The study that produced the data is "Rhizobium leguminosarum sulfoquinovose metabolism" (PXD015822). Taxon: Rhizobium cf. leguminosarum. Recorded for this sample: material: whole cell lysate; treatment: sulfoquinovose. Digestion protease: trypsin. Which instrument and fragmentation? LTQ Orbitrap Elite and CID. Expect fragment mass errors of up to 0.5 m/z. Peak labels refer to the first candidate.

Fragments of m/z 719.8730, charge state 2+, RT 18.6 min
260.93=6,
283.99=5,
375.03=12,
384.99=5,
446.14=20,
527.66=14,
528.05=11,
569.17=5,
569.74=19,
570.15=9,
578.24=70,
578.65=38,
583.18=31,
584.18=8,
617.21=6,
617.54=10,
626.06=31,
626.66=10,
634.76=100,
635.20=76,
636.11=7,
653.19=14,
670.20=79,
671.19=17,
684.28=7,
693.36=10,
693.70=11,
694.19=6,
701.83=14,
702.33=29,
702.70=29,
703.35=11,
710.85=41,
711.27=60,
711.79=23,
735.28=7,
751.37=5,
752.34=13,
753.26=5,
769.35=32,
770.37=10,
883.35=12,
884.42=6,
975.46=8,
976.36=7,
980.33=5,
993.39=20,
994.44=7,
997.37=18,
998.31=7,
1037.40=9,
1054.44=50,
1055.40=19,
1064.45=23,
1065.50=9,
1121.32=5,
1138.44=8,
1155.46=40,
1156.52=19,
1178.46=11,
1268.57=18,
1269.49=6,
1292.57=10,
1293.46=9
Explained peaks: 260.93 y2 +NK, 375.03 y3 +N, 446.14 y4 +A, 583.18 y5 +H, 670.20 y6 +S, 769.35 y7 +V, 883.35 y8 +N, 997.37 y9 +N, 1054.44 y10 +G, 527.66 y10^2+, 1155.46 y11 +T, 578.24 y11^2+, 1268.57 y12 +L, 634.76 y12^2+, 684.28 y13^2+ +V, 283.99 b3 +AVL, 993.39 b10, 1064.45 b11 +A, 1178.46 b12 +N, 1292.57 b13 +N, 980.33 y9-NH3, 1037.40 y10-NH3, 1138.44 y11-NH3, 569.17 y11-H2O^2+, 752.34 b8-NH3, 975.46 b10-H2O, 653.19 y6-NH3 or b7-NH3, 711.27 p-H2O^2+, 584.18 y5 13C, 671.19 y6 13C, 753.26 b8-NH3 13C, 770.37 y7 13C, 884.42 y8 13C, 994.44 b10 13C, 998.31 y9 13C, 1055.40 y10 13C, 1065.50 b11 13C, 1156.52 y11 13C, 1269.49 y12 13C, 1293.46 b13 13C
Proposed sequence: AVLTGNNVSHANNK (confident)
Mods: none
Formula: C59H99N21O21
Calculated mass: 1437.7324 Da
Cleavages seen: 13 of 13
Neutral mass: 1437.731 Da
Residues the ladder does not order: none